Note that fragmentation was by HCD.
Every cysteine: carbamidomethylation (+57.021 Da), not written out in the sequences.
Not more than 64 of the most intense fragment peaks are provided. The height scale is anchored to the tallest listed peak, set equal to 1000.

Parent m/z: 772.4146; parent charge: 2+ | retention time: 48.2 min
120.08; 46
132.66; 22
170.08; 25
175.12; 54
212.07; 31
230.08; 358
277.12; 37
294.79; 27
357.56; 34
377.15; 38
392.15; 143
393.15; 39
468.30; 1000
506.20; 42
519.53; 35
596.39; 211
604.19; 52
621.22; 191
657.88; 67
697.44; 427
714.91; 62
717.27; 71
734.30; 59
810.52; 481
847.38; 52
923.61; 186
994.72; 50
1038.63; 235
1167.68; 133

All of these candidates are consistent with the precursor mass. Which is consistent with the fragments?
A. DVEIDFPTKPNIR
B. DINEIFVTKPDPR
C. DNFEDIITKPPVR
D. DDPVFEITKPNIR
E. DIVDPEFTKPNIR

The answer is C. How many b and y ions does each candidate match? 2 for A, 2 for B, 16 for C, 2 for D and 2 for E.

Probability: 99%
Assignments: 120.08 = imm F; 175.12 = y1; 212.07 = b2-H2O; 230.08 = b2; 277.12 = int(FE); 377.15 = b3; 392.15 = int(FED); 468.30 = y4; 506.20 = b4; 596.39 = y5; 604.19 = b5-NH3; 621.22 = b5; 657.88 = y11++; 697.44 = y6; 714.91 = y12++; 717.27 = b6-NH3; 734.30 = b6; 810.52 = y7; 847.38 = b7; 923.61 = y8; 1038.63 = y9; 1167.68 = y10